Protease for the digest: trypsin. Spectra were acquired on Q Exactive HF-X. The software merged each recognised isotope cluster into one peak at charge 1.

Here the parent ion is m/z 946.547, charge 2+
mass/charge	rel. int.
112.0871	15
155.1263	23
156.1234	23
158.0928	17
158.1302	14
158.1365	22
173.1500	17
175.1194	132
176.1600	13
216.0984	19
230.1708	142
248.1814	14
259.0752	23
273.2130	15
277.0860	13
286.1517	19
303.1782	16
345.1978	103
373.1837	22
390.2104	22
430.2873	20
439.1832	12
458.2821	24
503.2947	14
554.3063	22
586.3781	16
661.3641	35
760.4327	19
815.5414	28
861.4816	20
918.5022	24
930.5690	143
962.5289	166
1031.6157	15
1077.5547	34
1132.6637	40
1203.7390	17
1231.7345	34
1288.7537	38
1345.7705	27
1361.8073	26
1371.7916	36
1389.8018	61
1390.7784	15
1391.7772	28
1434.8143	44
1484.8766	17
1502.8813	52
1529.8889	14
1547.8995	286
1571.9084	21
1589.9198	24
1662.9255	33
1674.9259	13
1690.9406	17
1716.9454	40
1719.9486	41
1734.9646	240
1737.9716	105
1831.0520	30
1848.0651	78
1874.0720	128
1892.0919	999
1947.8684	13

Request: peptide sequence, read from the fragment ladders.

Charge 2+ and m/z 946.547 put the neutral mass of the precursor at 1891.079 Da.

y series, read from the C-terminus, starting from water plus a proton (19.018):
y1 175.1194: +156.1016 = R
y2 303.1782: +128.0588 = Q
y3 390.2104: +87.0322 = S
y4 503.2947: +113.0843 = L/I
y6 661.3641: +158.0694 = perhaps A + S, or G + T (order unknown)
y7 760.4327: +99.0686 = V
y8 861.4816: +101.0489 = T
y9 962.5289: +101.0473 = T
y10 1077.5547: +115.0258 = D
y11 1434.8143: +357.2596 = K(+229.16)
y12 1547.8995: +113.0852 = L/I
Step from the last y ion to MH+: 344.19 = D with the terminal +229.16

The b series goes from the N-terminus, and its starting value is a proton (1.007):
b1 345.1978: +344.1905 = D with the terminal +229.16
b2 458.2821: +113.0843 = L/I
b3 815.5414: +357.2593 = K(+229.16)
b4 930.5690: +115.0276 = D
b5 1031.6157: +101.0467 = T
b6 1132.6637: +101.0480 = T
b7 1231.7345: +99.0708 = V
b8 1288.7537: +57.0192 = G
b9 1389.8018: +101.0481 = T
b10 1502.8813: +113.0795 = L/I
b11 1589.9198: +87.0385 = S
Last b ion to MH+ minus water: 284.16 = perhaps Q + R (order unknown)

The matching sequence is [+229.1629]-DIK[+229.1629]DTTVGTLSQR, which has a calculated mass of 1891.078 Da. The steps do not tell L from I, so the letters chosen there are not shown by the ladders.

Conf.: 99%
Marked peaks: 112.0871 (R-NH3 immonium), 158.0928 (y_1-NH3), 175.1194 (y_1), 216.0984 (int(SQ)), 230.1708 (cleaved tag), 286.1517 (y_2-NH3), 303.1782 (y_2), 345.1978 (b_1), 373.1837 (y_3-NH3), 390.2104 (y_3), 430.2873 (a_2), 458.2821 (b_2), 503.2947 (y_4), 586.3781 (int(IK[+229.1629]D)), 661.3641 (y_6), 760.4327 (y_7), 815.5414 (b_3), 861.4816 (y_8), 930.5690 (b_4), 962.5289 (y_9), 1031.6157 (b_5), 1077.5547 (y_10), 1132.6637 (b_6), 1203.7390 (a_7), 1231.7345 (b_7), 1288.7537 (b_8), 1361.8073 (a_9), 1371.7916 (b_9-H2O), 1389.8018 (b_9), 1434.8143 (y_11), 1484.8766 (b_10-H2O), 1502.8813 (b_10), 1529.8889 (y_12-H2O), 1547.8995 (y_12), 1571.9084 (b_11-H2O), 1589.9198 (b_11), 1892.0919 (precursor)